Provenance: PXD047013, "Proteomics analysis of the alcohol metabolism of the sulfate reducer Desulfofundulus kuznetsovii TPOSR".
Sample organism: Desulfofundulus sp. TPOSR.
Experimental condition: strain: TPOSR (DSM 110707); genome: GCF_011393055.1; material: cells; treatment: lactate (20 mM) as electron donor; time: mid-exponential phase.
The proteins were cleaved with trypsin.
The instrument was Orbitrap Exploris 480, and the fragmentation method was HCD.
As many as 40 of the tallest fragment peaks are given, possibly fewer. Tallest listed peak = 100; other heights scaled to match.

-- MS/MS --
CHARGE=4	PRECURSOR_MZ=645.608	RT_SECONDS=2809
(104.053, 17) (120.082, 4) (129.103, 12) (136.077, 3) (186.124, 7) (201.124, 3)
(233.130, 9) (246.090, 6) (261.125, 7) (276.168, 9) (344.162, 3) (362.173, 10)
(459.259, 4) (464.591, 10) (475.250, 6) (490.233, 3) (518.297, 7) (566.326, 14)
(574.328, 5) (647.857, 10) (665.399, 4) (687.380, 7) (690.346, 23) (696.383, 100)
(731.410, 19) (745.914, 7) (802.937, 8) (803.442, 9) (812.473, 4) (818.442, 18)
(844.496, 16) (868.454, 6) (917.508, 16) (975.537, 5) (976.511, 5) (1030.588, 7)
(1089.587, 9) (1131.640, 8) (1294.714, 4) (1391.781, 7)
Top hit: IKNFLDIMNVPYTIVKGDLETR (confidence 99%)
Calculated monoisotopic mass: 2578.3829 Da | Share of listed intensity explained: 90% | Bonds covered: 13 of 21 | Source protein: AAA domain-containing protein (SAMN02745219_02353, A0A1M6IJX8) | Position in protein: 154-175 | Measured neutral mass: 2578.403 Da
Assigned peaks: [(696.38, "y12^2+"), (690.35, "y6"), (731.41, "b6"), (818.44, "y7"), (104.05, "imm M"), (844.50, "b7"), (917.51, "y8"), (566.33, "y10^2+"), (647.86, "y11^2+"), (362.17, "internal PYT"), (464.59, "y12^3+"), (803.44, "y14^2+ isotope"), (1089.59, "b9"), (276.17, "y2"), (233.13, "internal PY-CO"), (802.94, "y14^2+"), (1131.64, "y10"), (1030.59, "y9"), (186.12, "internal KG"), (518.30, "y4"), (687.38, "y12-H2O^2+"), (261.13, "internal PY"), (745.91, "y13^2+"), (868.45, "y15^2+"), (246.09, "internal MN"), (574.33, "internal PYTIV"), (975.54, "b8"), (1294.71, "y11"), (459.26, "y8^2+"), (120.08, "imm F"), (136.08, "imm Y"), (490.23, "internal NFLD"), (344.16, "internal PYT-H2O")]